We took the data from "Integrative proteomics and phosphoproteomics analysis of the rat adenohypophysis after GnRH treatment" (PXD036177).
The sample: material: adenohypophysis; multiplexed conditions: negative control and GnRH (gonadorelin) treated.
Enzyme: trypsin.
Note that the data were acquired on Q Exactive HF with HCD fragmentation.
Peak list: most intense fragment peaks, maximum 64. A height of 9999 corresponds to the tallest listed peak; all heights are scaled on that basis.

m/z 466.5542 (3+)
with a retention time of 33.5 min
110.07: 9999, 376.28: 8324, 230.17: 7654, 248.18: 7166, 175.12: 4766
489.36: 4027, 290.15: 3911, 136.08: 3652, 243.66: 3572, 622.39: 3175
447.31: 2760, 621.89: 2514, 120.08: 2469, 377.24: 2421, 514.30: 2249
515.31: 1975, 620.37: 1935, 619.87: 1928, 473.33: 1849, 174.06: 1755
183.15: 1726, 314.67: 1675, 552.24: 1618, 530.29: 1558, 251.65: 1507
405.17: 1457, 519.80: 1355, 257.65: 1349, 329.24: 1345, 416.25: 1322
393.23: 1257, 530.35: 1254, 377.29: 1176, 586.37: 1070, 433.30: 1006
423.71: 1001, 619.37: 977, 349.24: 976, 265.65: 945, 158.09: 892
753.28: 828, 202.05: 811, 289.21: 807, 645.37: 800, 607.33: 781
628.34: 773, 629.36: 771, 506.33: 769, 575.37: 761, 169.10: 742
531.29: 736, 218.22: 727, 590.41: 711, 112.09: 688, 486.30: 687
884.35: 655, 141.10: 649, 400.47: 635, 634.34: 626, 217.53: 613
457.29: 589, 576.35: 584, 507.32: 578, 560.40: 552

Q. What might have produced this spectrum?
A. (tmt)-FHNW(diox)FDDR
Estimated probability: 90%
Next best: none

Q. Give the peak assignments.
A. Imm-H = 110.07, Imm-R-NH3 = 112.09, Imm-F = 120.08, y1-NH3 = 158.09, y1 = 175.12, intact tag = 230.17, b2²⁺ = 257.65, y2 = 290.15, b3²⁺ = 314.67, a1 = 349.24, b1 = 377.24, y3 = 405.17, b4²⁺ = 423.71, a2 = 486.30, b2 = 514.30, y4 = 552.24, b3 = 628.34, y5-NH3 = 753.28, y6 = 884.35

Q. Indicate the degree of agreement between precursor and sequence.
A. theoretical_mz=466.5527; error=+3.2 ppm.